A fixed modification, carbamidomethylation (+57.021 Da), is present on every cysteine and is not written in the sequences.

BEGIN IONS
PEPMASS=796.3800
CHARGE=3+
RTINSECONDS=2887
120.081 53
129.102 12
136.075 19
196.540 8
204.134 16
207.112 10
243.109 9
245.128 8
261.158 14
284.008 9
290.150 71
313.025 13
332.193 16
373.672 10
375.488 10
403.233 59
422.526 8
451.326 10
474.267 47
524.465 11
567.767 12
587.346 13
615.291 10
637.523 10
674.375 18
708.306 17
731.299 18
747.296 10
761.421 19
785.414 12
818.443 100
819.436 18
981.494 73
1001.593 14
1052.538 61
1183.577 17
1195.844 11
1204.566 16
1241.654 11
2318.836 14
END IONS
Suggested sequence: AAFLADPVSNM[+15.9949]AMAYGSSLAAQGK
Reliability: confident, 99%
Other candidates: none
Chemical formula: C103H163N27O34S2
Monoisotopic mass: 2386.1297 Da
Mass error: -4.8 ppm
Intensity explained: 72%
Protein match: Protein YIF1B (YIF1B, Q5BJH7)
Stretches of unproven order: A1-F3, D6-V8, S9-A12, L19-A21, G23-K24
Peak annotations: imm F = 120.081, y1-H2O = 129.102, imm Y = 136.075, y2 = 204.134, int(FL) = 261.158, b3 = 290.150, y3 = 332.193, b4 = 403.233, b5 = 474.267, y6 = 587.346, y7 = 674.375, y8 = 761.421, b8 = 785.414, y9 = 818.443, y10 = 981.494, y11 = 1052.538, y12 = 1183.577, b12 = 1204.566

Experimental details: Taxon: Homo sapiens. Fragmentation type: HCD.